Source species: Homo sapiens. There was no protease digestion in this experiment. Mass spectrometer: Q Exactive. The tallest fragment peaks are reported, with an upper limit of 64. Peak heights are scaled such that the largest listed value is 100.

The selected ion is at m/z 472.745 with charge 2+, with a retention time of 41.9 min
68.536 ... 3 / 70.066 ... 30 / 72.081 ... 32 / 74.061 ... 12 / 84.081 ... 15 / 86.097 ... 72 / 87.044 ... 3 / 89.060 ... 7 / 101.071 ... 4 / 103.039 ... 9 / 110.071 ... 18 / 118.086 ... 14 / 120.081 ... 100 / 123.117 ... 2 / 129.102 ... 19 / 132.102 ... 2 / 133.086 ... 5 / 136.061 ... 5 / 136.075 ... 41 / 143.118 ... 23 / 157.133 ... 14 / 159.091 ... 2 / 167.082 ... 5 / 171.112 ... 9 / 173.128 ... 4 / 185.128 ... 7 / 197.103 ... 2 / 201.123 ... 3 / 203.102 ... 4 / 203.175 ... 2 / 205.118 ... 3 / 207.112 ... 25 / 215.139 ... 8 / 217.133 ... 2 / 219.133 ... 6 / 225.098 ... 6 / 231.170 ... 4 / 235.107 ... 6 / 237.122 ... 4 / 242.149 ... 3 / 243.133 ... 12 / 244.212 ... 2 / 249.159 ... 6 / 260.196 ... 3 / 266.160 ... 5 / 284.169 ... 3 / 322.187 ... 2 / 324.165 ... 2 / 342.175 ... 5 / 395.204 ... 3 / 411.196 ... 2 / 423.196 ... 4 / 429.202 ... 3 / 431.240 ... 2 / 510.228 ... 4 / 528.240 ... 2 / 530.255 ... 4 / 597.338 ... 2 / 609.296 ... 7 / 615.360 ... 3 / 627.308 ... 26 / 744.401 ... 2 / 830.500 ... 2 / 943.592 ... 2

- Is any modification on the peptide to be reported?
  No, there is none to report.

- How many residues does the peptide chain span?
  9 residues long.

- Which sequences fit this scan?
  GLFPTSHSV
Confidence in the match: 0.99

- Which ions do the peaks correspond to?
  118.086: y1 | 205.118: y2 | 342.175: y3 | 530.255: y5 | 627.308: y6 | 171.112: b2 | 324.165: y3-H2O | 411.196: y4-H2O | 609.296: y6-H2O | 143.118: a2 | 197.103: int SH-CO | 225.098: int SH | 423.196: int PTSH | 510.228: int PTSHS | 70.066: imm P | 72.081: imm V | 74.061: imm T | 86.097: imm L/I | 110.071: imm H | 120.081: imm F

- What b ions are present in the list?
  b2.

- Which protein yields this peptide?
  Tetratricopeptide repeat protein 7A (TTC7A, Q9ULT0), residues 739 to 747.